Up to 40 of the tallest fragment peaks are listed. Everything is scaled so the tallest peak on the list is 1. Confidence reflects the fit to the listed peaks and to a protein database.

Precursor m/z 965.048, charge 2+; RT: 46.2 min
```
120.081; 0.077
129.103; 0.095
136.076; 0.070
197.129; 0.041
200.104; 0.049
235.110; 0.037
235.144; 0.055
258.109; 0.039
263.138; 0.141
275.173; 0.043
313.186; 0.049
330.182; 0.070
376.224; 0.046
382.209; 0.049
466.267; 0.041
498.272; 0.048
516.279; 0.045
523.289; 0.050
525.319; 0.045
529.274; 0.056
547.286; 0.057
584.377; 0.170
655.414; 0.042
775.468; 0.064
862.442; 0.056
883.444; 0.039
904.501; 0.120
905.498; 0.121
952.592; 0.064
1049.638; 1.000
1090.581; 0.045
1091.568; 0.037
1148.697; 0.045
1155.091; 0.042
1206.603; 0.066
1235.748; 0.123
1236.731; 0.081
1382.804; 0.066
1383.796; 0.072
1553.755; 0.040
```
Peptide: FSLAQFSVPPLSAPLVQK
Estimated probability: 99%
Lower-ranked matches: nothing close
Modifications: none
Bonds covered: 9 of 17
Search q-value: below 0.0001
Protein match: ABC-1 domain-containing protein (Celly_3162, F0RE24)
Residues: 89-106
Stretches of unproven order: F1-S2, L3-Q5, P10-S12, P14-V16, Q17-K18
Peaks accounted for: 275.17 is y_2, 584.38 is y_5, 655.41 is y_6, 952.59 is y_9, 1049.64 is y_10, 525.32 is y_10++, 1148.70 is y_11, 1235.75 is y_12, 1382.80 is y_13, 235.11 is b_2, 547.29 is b_5, 129.10 is y_1-H2O, 330.18 is b_3-H2O, 529.27 is b_5-H2O, 862.44 is b_8-H2O, 197.13 is int(VP), 200.10 is int(AQ), 313.19 is int(LAQ), 466.27 is int(PPLSA), 120.08 is Imm-F, 1383.80 is y_13 isotope

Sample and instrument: Species listed for the study: Cellulophaga lytica and Pseudosulfitobacter pseudonitzschiae. Recorded for this sample: material: cells from agar colonies; medium: RMAR agar (1.2% agar). Protease used: trypsin. Spectra from Orbitrap Exploris 480, fragmentation method HCD.